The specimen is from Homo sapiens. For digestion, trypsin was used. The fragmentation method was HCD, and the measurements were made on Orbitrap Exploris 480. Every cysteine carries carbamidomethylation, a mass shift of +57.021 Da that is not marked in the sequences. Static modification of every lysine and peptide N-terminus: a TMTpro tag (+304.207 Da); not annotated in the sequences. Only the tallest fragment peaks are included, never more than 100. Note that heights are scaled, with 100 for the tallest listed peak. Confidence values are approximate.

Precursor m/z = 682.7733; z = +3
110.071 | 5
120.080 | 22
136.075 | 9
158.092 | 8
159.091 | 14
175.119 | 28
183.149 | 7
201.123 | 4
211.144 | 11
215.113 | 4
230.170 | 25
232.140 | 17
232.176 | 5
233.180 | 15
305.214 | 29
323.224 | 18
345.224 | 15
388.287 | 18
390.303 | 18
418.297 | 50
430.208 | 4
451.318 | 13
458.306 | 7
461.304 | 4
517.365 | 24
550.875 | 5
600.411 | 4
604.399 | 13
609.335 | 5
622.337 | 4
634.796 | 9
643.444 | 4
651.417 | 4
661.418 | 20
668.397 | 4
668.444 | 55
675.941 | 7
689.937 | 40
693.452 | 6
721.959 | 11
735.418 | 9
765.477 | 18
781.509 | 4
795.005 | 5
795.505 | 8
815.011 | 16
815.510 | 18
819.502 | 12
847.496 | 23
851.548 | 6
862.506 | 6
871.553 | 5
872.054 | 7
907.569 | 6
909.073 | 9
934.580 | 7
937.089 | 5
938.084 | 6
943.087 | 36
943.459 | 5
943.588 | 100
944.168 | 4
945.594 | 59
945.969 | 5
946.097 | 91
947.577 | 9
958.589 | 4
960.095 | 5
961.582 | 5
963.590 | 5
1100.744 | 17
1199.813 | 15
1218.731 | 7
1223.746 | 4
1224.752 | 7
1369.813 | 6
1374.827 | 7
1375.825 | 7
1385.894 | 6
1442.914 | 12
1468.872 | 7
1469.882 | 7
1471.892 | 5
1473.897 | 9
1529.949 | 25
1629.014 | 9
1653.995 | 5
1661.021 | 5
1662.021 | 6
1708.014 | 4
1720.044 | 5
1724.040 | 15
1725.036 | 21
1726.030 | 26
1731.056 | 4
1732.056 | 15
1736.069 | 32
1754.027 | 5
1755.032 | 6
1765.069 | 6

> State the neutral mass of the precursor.
Mass (neutral) 2045.298 Da, computed as (m/z − 1.00728) × 3.

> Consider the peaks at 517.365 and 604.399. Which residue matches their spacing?
Gap: 87.034 | Match: serine (S) | Residue mass: 87.032

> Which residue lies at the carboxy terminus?
Arginine, i.e. R.

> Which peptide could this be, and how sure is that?
LVSGWVKPIIIGR [99%]

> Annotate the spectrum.
175.119 [y1]; 232.140 [y2]; 345.224 [y3]; 458.306 [y4]; 668.444 [y6]; 1100.744 [y7]; 550.875 [y7^2]; 1199.813 [y8]; 600.411 [y8^2]; 1385.894 [y9]; 693.452 [y9^2]; 1442.914 [y10]; 721.959 [y10^2]; 1529.949 [y11]; 765.477 [y11^2]; 1629.014 [y12]; 815.011 [y12^2]; 418.297 [b1]; 517.365 [b2]; 604.399 [b3]; 661.418 [b4]; 847.496 [b5]; 689.937 [b7^2]; 795.005 [b9^2]; 851.548 [b10^2]; 158.092 [y1-17]; 215.113 [y2-17]; 651.417 [y6-17]; 390.303 [a1]; 819.502 [a5]; 430.208 [VSGW internal]; 643.444 [KPI internal]; 815.510 [WVKP internal]; 159.091 [imm W]; 305.214 [intact tag]; 795.505 [b9^2 13C]

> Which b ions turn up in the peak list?
b1, b2, b3, b4, b5, b7, b9 and b10.

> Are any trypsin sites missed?
No.

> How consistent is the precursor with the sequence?
The m/z calculates to 682.7743, so the error is -1.5 ppm.